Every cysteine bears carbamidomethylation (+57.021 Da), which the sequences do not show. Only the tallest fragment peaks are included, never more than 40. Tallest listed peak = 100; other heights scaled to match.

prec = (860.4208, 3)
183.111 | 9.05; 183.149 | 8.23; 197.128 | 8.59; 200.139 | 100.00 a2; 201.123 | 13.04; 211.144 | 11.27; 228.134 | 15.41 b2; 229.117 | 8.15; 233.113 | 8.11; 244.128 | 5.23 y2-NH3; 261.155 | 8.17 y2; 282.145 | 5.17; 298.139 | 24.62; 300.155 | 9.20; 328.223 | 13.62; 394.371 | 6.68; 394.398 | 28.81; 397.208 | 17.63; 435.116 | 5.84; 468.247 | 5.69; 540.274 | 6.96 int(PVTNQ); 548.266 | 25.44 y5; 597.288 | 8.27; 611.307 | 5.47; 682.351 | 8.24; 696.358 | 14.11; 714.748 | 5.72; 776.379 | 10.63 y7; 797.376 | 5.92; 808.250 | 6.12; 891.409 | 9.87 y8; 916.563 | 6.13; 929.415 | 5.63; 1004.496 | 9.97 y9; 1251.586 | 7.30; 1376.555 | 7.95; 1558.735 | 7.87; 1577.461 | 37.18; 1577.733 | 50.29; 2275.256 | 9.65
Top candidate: NIPVTNQAAIDKYM(+15.99)IDLDGTENK (0.90)
Modified residues: oxidation on M14 | Calculated mass: 2578.2585 Da | Mass error: -6.9 ppm | Order not shown by the fragments: N1-I2, P3-M14, L17-D18, G19-E21, N22-K23
Probably co-isolated: EVAPAEVVDDGM(+15.99)EEVD (2+, m/z 860.37): b2 at 229.117; y2 at 233.113; b3 at 300.155; b4 at 397.208; b5 at 468.247; b6 at 597.288; b7 at 696.358

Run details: Organism(s): Schistosoma mansoni. Sample details: material: esophageal fragment of adult worm; time: adult, 45 days after mouse infection. The peptides result from digestion with trypsin. Spectra were acquired on Q Exactive HF.